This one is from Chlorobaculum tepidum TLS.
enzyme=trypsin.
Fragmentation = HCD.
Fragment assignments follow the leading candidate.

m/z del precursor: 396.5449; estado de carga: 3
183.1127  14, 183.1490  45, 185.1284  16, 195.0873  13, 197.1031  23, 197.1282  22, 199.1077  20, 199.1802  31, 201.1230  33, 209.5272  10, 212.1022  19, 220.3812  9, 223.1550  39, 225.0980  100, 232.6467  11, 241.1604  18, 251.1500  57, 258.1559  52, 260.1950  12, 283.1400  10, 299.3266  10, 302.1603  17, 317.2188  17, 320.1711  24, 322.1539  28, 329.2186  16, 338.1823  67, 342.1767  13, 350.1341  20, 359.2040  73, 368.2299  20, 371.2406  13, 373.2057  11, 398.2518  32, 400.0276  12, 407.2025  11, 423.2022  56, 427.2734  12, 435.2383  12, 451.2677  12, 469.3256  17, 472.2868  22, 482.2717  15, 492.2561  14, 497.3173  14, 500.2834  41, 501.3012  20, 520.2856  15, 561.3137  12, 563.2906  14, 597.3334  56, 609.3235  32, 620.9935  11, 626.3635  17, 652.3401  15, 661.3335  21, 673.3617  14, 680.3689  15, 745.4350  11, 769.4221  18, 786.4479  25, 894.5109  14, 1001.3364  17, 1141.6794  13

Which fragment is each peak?
322.1539	y2 +M(ox)R
423.2022	y3 +T
212.1022	y3++
201.1230	b2 +IS
338.1823	b3 +H
451.2677	b4 +L
652.3401	b6 +SN
258.1559	y2-CH4SO
359.2040	y3-CH4SO
472.2868	y4-CH4SO
673.3617	y6-CH4SO
786.4479	y7-CH4SO
183.1127	b2-H2O
320.1711	b3-H2O
520.2856	b5-H2O

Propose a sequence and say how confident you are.
ISHLSNLTM(ox)R
Reliability: 99%
Alternatives: none close

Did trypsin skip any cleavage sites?
No missed sites.